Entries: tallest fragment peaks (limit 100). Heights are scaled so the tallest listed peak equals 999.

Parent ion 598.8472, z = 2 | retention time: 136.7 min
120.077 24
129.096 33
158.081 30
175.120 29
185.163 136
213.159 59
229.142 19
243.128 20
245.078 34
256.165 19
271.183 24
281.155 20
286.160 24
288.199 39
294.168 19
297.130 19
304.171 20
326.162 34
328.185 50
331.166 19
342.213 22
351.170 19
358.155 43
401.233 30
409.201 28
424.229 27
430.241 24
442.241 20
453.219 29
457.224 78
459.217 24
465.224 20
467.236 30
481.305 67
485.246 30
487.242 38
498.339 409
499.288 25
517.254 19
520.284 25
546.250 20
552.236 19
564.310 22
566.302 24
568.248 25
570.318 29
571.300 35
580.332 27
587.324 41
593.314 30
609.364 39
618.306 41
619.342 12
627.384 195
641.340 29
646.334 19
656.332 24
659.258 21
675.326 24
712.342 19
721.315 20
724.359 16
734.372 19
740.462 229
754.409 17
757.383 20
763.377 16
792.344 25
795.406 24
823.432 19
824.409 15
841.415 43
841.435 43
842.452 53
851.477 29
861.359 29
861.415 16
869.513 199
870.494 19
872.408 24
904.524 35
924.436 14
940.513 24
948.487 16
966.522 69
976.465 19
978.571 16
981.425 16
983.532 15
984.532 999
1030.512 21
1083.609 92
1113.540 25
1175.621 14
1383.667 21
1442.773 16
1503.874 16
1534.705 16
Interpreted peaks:
mz,ion
175.120,y1 +R
288.199,y2 +L
498.339,y4 +PL
627.384,y5 +E
740.462,y6 +L
869.513,y7 +E
984.532,y8 +D
1083.609,y9 +V
213.159,b2 +LV
328.185,b3 +D
457.224,b4 +E
570.318,b5 +L
481.305,y4-NH3
609.364,y5-H2O
966.522,y8-H2O
185.163,a2
245.078,DE internal
Potential peptides:
#1 LVDELEPLLR 0.99
Formula: C54H93N13O17
Error: -1.2 ppm
Matched intensity: 59%
Order not fixed by the main ion series: P7-L8

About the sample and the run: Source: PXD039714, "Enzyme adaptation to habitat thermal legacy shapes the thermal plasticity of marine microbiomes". Native proteomes of marine sediment microbial communities from sites along a latitudinal temperature gradient were analysed by shotgun proteomics. The study asks whether enzyme thermal adaptation to habitat temperature (mean annual temperature and variability) explains microbiome thermal plasticity. Recorded for this sample: organism: marine sediment microbial community; material: marine sediment proteome. Protease for the digest: trypsin. Which instrument? TripleTOF 5600.